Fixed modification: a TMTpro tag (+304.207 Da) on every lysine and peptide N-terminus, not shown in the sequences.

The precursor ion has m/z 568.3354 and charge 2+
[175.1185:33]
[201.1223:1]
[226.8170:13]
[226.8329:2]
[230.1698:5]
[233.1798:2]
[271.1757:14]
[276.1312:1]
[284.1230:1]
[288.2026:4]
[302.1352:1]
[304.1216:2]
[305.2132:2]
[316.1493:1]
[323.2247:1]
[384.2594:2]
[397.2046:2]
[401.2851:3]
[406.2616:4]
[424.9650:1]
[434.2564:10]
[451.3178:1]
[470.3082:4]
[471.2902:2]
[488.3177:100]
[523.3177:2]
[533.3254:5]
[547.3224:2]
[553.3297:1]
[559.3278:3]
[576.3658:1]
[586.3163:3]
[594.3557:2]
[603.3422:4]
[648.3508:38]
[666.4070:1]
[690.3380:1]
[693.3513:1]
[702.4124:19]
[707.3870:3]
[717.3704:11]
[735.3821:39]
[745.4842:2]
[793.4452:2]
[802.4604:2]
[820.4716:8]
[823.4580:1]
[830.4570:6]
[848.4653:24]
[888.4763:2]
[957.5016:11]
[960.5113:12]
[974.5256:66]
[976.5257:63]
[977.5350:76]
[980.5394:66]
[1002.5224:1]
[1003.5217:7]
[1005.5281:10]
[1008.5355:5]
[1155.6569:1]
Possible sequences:
1. EVDSIIR: 99%
Modifications: only the fixed ones; Elemental formula: C43[13C]7H87N11[15N]2O16; Explained intensity: 48%; Precursor neutral mass: 1134.656 Da; Order not fixed by the main ion series: none
Labelled peaks:
mz,ion
175.1185,y1
288.2026,y2
401.2851,y3
488.3177,y4
603.3422,y5
702.4124,y6
434.2564,b1
533.3254,b2
648.3508,b3
735.3821,b4
848.4653,b5
271.1757,y2-NH3
384.2594,y3-NH3
470.3082,y4-H2O
471.2902,y4-NH3
586.3163,y5-NH3
717.3704,b4-H2O
830.4570,b5-H2O
406.2616,a1
707.3870,a4
820.4716,a5
559.3278,p-H2O++
201.1223,internal SI
284.1230,internal VDS-H2O
302.1352,internal VDS
316.1493,internal DSI
305.2132,intact tag

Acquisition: The protease used was trypsin. Instrument used: Orbitrap Fusion Lumos.